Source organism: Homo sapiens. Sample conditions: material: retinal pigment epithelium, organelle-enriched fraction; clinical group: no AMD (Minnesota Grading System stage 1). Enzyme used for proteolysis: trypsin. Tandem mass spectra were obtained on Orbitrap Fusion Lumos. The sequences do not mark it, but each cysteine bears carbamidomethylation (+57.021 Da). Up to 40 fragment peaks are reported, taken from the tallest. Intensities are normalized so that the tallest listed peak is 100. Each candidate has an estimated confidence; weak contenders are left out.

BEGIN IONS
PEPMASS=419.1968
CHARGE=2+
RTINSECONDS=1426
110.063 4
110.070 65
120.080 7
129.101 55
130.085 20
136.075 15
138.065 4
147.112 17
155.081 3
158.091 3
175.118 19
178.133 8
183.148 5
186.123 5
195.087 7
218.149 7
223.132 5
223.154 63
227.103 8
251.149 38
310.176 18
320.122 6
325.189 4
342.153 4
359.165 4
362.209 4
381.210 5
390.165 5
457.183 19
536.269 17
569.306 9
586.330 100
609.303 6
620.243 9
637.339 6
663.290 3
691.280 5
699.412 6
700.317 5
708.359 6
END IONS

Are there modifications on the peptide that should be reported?
The answer is no.

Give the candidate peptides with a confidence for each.
HGFDYAK - 0.99

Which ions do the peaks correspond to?
m/z 110.070: imm. H
m/z 120.080: imm. F
m/z 129.101: y_1-H2O
m/z 130.085: y_1-NH3
m/z 136.075: imm. Y
m/z 147.112: y_1
m/z 195.087: b_2
m/z 218.149: y_2
m/z 320.122: internal GFD
m/z 342.153: b_3
m/z 381.210: y_3
m/z 457.183: b_4
m/z 620.243: b_5
m/z 691.280: b_6
m/z 700.317: y_6

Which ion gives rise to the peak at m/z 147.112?
m/z 147.112 corresponds to y_1, i.e. the last residue (K), charge 1+.

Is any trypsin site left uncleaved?
None were missed.

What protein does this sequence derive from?
Extracellular sulfatase Sulf-1 (SULF1, Q8IWU6), residues 182 to 188.

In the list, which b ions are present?
b2, b3, b4, b5 and b6.